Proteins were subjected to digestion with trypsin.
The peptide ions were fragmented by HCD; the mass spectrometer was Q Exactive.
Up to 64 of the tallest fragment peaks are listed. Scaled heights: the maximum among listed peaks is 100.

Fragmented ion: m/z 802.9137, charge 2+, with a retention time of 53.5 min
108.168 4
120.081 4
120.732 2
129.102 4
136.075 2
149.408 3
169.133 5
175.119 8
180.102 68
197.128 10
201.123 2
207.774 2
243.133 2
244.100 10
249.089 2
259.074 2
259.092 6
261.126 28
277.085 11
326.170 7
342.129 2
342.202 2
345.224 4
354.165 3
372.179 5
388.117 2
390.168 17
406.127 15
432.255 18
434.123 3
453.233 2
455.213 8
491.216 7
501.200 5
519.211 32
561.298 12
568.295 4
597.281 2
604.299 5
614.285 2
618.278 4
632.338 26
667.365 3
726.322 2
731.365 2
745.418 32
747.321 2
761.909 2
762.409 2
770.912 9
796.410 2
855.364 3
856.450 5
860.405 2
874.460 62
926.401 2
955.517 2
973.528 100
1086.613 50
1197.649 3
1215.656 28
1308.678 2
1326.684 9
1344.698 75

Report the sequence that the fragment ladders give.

The precursor m/z of 802.9137 at charge 2+ translates to a neutral mass of 1603.813 Da.

y ladder, read from the C-terminal end, beginning with water plus a proton (19.018):
y1 175.119: +156.101 = R
y3 345.224: +170.105 = a gap (could be A + V, or G + L/I, in either order)
y4 432.255: +87.031 = S
y5 561.298: +129.043 = E
y6 632.338: +71.040 = A
y7 745.418: +113.080 = L/I
y8 874.460: +129.042 = E
y9 973.528: +99.068 = V
y10 1086.613: +113.085 = L/I
y11 1215.656: +129.043 = E
y12 1344.698: +129.042 = E
From the last y ion to the intact peptide (MH+): 260.12 = a gap (could be L/I + M(+15.99), or P + Y, in either order)

We read the b series from the N-terminus, starting from a proton (1.007):
b2 261.126: +260.119 = a gap (could be L/I + M(+15.99), or P + Y, in either order)
b3 390.168: +129.042 = E
b4 519.211: +129.043 = E
b6 731.365: +212.154 = a gap (could be L/I + V, in either order)
b7 860.405: +129.040 = E

Combined: [260.119]EELVELAES[170.105]R. These steps give only the mass of each gap. L stands for leucine or isoleucine, which have the same mass.

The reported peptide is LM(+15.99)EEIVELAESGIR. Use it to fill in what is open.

Gap 260.119 -> LM(+15.99) (260.119)
Gap 170.105 -> GI (170.106)
Peptide mass: 1603.813 Da (calculated).

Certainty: secure
Annotation: {"y1": 175.119, "b2-64": 197.128, "internal-EI": 243.133, "internal-M(+15.99)E-28": 249.089, "internal-M(+15.99)E-18": 259.074, "internal-EE": 259.092, "b2": 261.126, "internal-M(+15.99)E": 277.085, "b3-64": 326.170, "internal-EIV": 342.202, "y3": 345.224, "internal-EEI-18": 354.165, "internal-EEI": 372.179, "internal-M(+15.99)EE-18": 388.117, "b3": 390.168, "internal-M(+15.99)EE": 406.127, "y4": 432.255, "b4-64": 455.213, "a4": 491.216, "b4-18": 501.200, "b4": 519.211, "y5": 561.298, "b5-64": 568.295, "b5-18": 614.285, "y6": 632.338, "b6-64": 667.365, "b6": 731.365, "y7": 745.418, "precursor-64(2+)": 770.912, "b7-64": 796.410, "y8-18": 856.450, "b7": 860.405, "y8": 874.460, "y9-18": 955.517, "y9": 973.528, "y10": 1086.613, "y11-18": 1197.649, "y11": 1215.656, "y12-18": 1326.684, "y12": 1344.698}